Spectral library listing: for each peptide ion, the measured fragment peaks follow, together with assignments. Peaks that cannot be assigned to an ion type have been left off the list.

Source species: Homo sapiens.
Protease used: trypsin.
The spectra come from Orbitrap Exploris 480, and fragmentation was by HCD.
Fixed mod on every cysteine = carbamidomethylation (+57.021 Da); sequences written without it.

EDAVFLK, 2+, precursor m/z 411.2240
120.0808 58 F immonium
129.1022 49 y1-H2O
130.0863 37 y1-NH3
147.1128 89 y1
217.0818 8 a2
227.0663 16 b2-H2O
260.1969 44 y2
298.1031 9 b3-H2O
318.1811 6 internal AVF
397.1717 17 b4-H2O
407.2654 100 y3
433.2074 5 internal DAVF
506.3341 30 y4
544.2416 5 b5-H2O
577.3710 26 y5
692.3972 14 y6
Conf.: 0.99

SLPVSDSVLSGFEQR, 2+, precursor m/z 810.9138
120.0807 6 F immonium
169.1335 38 internal PV-CO
173.1284 23 a2
175.1189 8 y1
183.1126 2 b2-H2O
187.1077 2 internal VS
197.1284 24 internal PV
201.1233 10 b2
258.1085 1 internal EQ
266.1498 3 internal PVS-H2O
280.1653 1 b3-H2O
284.1605 9 internal PVS
298.1760 9 b3
303.1775 7 y2
369.2491 2 a4
379.2337 1 b4-H2O
389.1667 1 internal VSDS
397.2444 2 b4
399.1873 15 internal PVSD
432.2204 4 y3
466.2655 2 b5-H2O
484.2763 2 b5
486.2192 6 internal PVSDS
579.2886 3 y4
585.2878 7 internal PVSDSV
636.3099 21 y5
668.3255 3 b7-H2O
686.3345 1 b7
701.8514 13 y13-H2O 2+
710.8566 100 y13 2+
723.3418 35 y6
767.3939 4 y14 2+
785.4045 4 b8
801.9034 1 parent-H2O 2+
836.4255 44 y7
880.4765 1 b9-H2O
935.4948 12 y8
967.5067 1 b10-H2O
1022.5267 20 y9
1137.5529 16 y10
Conf.: 0.99